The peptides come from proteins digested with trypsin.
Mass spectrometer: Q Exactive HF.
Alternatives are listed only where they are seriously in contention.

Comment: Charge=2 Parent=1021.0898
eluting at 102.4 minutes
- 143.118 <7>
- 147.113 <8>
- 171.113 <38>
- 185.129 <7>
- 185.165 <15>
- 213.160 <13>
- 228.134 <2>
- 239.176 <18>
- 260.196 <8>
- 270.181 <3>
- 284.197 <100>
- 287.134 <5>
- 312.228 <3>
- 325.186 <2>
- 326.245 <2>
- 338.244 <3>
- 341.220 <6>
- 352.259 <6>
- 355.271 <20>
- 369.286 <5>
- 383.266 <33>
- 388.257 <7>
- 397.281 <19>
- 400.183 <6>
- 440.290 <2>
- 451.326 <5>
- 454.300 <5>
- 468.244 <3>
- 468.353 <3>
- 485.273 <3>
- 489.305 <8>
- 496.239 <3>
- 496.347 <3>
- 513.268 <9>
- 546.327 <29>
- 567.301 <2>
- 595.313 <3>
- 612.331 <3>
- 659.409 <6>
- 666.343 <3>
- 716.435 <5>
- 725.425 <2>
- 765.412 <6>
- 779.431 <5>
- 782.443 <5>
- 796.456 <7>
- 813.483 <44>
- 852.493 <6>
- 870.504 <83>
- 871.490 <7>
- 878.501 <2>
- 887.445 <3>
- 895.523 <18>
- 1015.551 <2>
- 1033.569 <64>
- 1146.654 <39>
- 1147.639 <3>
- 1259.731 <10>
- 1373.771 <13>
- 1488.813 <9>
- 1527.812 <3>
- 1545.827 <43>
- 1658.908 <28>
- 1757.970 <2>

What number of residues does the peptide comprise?
Peptide length = 20 residues.

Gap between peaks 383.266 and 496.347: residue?
Gap 113.081: leucine or isoleucine (L/I), residue mass 113.084.

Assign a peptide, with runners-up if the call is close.
#1 VALVLGDNLLYGPGLGTQLK - 0.99

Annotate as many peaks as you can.
a2 (143.118), y1 (147.113), b2 (171.113), AL internal (185.129), LV-CO internal (185.165), LV internal (213.160), NL internal (228.134), y2 (260.196), VLG internal (270.181), b3 (284.197), GTQ internal (287.134), GPGL internal (325.186), LVL internal (326.245), NLL internal (341.220), a4 (355.271), b4 (383.266), y3 (388.257), ALVL internal (397.281), LGDN internal (400.183), a5 (468.353), y4 (489.305), b5 (496.347), y5 (546.327), y6 (659.409), y7 (716.435), b8-NH3 (765.412), b8 (782.443), y8-NH3 (796.456), y8 (813.483), y9-H2O (852.493), y9 (870.504), b9-NH3 (878.501), b9 (895.523), y10-H2O (1015.551), y10 (1033.569), y11 (1146.654), y12 (1259.731), y13 (1373.771), y14 (1488.813), y15-H2O (1527.812), y15 (1545.827), y16 (1658.908), y17 (1757.970)

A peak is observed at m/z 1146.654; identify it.
The ion at m/z 1146.654 is y11, corresponding to the last 11 residues (LYGPGLGTQLK), charge 1+.

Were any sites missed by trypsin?
It has none.

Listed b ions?
b2, b3, b4, b5, b8 and b9.